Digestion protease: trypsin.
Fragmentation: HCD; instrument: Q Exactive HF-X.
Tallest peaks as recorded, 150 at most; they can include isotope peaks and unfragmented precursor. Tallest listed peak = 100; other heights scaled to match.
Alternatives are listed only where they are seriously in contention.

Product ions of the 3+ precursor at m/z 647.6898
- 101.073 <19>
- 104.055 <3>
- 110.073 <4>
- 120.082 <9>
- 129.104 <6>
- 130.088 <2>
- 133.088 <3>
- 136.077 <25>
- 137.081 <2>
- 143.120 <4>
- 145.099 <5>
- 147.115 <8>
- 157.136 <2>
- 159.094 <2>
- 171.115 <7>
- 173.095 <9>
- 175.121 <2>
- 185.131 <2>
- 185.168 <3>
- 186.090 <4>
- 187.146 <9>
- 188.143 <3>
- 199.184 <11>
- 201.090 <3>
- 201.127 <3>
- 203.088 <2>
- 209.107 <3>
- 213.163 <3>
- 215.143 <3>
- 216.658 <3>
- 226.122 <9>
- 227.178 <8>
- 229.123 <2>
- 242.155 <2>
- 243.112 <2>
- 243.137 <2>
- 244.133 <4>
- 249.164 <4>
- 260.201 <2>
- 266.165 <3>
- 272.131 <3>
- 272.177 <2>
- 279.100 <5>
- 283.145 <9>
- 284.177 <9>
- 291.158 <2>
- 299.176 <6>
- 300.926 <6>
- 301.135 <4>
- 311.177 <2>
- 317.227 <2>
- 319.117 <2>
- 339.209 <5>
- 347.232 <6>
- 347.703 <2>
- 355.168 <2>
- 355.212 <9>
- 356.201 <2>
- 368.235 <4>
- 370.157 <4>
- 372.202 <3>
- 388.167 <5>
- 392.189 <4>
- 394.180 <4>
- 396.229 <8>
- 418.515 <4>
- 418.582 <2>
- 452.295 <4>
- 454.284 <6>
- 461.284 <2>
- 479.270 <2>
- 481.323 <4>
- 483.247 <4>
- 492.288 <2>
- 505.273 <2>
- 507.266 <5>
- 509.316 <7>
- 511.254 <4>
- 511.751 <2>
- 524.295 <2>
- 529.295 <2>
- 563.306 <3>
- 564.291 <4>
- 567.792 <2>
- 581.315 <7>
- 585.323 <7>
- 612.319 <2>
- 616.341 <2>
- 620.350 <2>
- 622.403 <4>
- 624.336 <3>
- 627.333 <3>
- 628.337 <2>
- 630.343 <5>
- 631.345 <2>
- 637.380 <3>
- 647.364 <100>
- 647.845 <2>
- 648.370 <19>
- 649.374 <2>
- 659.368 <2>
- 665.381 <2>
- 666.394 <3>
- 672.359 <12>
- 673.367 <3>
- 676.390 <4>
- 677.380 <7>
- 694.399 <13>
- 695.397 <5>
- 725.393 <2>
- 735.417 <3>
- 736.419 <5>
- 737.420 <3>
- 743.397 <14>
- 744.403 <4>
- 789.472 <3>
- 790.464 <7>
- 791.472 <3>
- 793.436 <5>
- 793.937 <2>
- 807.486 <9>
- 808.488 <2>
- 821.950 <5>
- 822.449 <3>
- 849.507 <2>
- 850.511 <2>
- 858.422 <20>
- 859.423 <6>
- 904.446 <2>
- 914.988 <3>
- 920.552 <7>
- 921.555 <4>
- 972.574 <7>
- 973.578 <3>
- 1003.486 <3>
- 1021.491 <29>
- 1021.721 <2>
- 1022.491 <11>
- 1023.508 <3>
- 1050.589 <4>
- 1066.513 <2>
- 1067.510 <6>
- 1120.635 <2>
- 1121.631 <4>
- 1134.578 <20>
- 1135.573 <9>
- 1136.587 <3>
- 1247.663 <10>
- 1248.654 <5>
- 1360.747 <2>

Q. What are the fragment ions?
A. 147.115 [y1 +K] | 284.177 [y2 +H] | 355.212 [y3 +A] | 454.284 [y4 +V] | 585.323 [y5 +M] | 672.359 [y6 +S] | 743.397 [y7 +A] | 372.202 [y7²⁺] | 858.422 [y8 +D] | 1021.491 [y9 +Y] | 511.254 [y9²⁺] | 1134.578 [y10 +I] | 567.792 [y10²⁺] | 1247.663 [y11 +I] | 624.336 [y11²⁺] | 1360.747 [y12 +I] | 793.436 [y14²⁺ +PQ] | 821.950 [y15²⁺ +G] | 171.115 [b2 +LG] | 299.176 [b3 +Q] | 356.201 [b4 +G] | 581.315 [b6 +PQ] | 694.399 [b7 +I] | 807.486 [b8 +I] | 129.104 [y1-H2O] | 130.088 [y1-NH3] | 266.165 [y2-H2O] | 725.393 [y7-H2O] | 1003.486 [y9-H2O] | 563.306 [b6-H2O] | 564.291 [b6-NH3] | 676.390 [b7-H2O] | 789.472 [b8-H2O] | 790.464 [b8-NH3] | 143.120 [a2] | 186.090 [internal-GQ] | 199.184 [internal-II-CO] | 209.107 [internal-AH] | 226.122 [internal-PQ] | 227.178 [internal-II] | 242.155 [internal-QI] | 243.112 [internal-GQG] | 279.100 [internal-YD] | 283.145 [internal-QGP] | 339.209 [internal-PQI] | 392.189 [internal-IYD] | 396.229 [internal-GPQI] | 452.295 [internal-PQII] | 505.273 [internal-IIYD] | 101.073 [Q immonium] | 104.055 [M immonium] | 110.073 [H immonium] | 136.077 [Y immonium] | 137.081 [Y immonium 13C] | 511.751 [y9²⁺ 13C] | 673.367 [y6 13C] | 695.397 [b7 13C] | 744.403 [y7 13C] | 791.472 [b8-NH3 13C] | 793.937 [y14²⁺ 13C] | 808.488 [b8 13C] | 822.449 [y15²⁺ 13C] | 859.423 [y8 13C] | 1022.491 [y9 13C] | 1135.573 [y10 13C]

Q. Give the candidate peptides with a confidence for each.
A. LGQGPQIIIYDASMVAHK
Reliability: confident, 99%

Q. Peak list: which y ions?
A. y1, y2, y3, y4, y5, y6, y7, y8, y9, y10, y11, y12, y14 and y15.

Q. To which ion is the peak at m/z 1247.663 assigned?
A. The peak at m/z 1247.663 is the ion y11, which here means the last 11 residues (IIYDASMVAHK), charge 1+.